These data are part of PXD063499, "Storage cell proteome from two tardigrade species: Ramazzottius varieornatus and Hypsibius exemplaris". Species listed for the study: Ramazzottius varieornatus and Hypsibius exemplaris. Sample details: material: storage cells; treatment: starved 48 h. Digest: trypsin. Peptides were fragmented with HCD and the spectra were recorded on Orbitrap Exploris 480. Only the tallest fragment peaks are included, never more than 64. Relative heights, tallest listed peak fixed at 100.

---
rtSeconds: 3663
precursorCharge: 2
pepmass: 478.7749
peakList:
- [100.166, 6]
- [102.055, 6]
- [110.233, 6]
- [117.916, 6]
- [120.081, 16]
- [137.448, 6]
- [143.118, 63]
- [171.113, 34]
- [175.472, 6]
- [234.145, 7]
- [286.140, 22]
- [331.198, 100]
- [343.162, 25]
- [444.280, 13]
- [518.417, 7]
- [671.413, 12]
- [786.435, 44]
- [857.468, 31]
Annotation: y2+ = 234.145, y3+ = 331.198, y4+ = 444.280, y6+ = 671.413, y7+ = 786.435, y8+ = 857.468, b2+ = 171.113, b3+ = 286.140, a2+ = 143.118, int DVQ = 343.162
Peptide call: VADVQIPSK
Assignment confidence: 99%
Mods: none
Chemical formula: C42H73N11O14
Precursor mass error: +1.5 ppm
Bonds covered: 6 of 8
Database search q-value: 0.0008
From protein: Secretory-abundant heat soluble protein 53582 (SAHS 53582, P0CU40)
Termini: one end was not made by the enzyme
Stretches of unproven order: V4-Q5, S8-K9